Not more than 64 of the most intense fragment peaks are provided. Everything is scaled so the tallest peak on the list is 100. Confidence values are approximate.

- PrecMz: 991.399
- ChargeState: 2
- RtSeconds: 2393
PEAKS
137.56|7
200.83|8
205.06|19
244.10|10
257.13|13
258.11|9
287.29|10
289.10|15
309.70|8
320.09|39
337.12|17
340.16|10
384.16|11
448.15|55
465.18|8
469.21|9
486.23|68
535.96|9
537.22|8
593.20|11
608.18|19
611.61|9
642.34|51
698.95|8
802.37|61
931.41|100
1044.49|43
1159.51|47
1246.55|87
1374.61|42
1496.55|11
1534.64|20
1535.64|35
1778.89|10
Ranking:
1. M(+15.99)GDQC(+57.02)QSDIEC(+57.02)RPNQQ, probability 0.99
Formula: C74H120N26O32S3
Theoretical neutral mass: 1980.7724 Da
Share of listed intensity explained: 87%
Measured neutral mass: 1980.783 Da
Residues the ladder does not order: M1-G2, P13-Q16
Peaks accounted for: 931.41 -> y7, 1246.55 -> y10, 486.23 -> y4, 802.37 -> y6, 448.15 -> b4, 642.34 -> y5, 1159.51 -> y9, 1044.49 -> y8, 1374.61 -> y11, 320.09 -> b3, 1535.64 -> y12 13C, 1534.64 -> y12, 205.06 -> b2, 608.18 -> b5, 289.10 -> int. QC(+57.02), 257.13 -> y2-H2O, 384.16 -> b4-CH4SO, 1496.55 -> b12, 244.10 -> int. DQ, 340.16 -> int. PNQ, 258.11 -> y2-NH3, 469.21 -> y4-NH3

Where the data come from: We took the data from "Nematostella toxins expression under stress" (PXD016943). The origin of the sample is Nematostella vectensis. Sample conditions: material: whole polyps (3 females pooled); strain: North Carolina population; treatment: control (20 °C, normal conditions). The peptides result from digestion with trypsin. Run on Q Exactive, fragmented with HCD.